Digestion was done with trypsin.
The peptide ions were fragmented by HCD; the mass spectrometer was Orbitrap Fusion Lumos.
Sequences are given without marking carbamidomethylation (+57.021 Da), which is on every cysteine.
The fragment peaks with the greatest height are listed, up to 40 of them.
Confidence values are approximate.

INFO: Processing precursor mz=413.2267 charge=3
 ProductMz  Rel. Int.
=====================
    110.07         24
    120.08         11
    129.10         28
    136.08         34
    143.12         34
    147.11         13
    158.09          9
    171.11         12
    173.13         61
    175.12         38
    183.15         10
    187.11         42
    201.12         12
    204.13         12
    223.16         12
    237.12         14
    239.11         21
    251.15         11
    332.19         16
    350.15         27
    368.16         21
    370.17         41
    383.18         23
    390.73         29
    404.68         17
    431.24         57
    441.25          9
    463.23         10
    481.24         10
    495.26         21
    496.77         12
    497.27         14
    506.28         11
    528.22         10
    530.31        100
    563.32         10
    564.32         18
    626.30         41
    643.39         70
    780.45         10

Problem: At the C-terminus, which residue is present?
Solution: R, that is, arginine.

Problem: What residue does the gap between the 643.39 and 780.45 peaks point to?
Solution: The distance between the peaks is 137.06, which fits the residue mass of histidine (H), 137.06.

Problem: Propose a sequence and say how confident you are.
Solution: GGLETHIVGQAR
Assignment confidence: near certain, 99%

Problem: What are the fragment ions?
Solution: {"110.07": "immonium H", "158.09": "y1-NH3", "175.12": "y1", "350.15": "int. ETH-H2O", "368.16": "int. ETH", "390.73": "y7++", "431.24": "y4", "441.25": "y8++", "481.24": "int. LETH", "530.31": "y5", "643.39": "y6", "780.45": "y7"}

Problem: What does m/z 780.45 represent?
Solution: mz=780.45; ion=y7; description=the last 7 residues (HIVGQAR), charge 1+

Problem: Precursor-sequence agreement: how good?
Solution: Theoretical m/z 413.2264; mass error +0.6 ppm.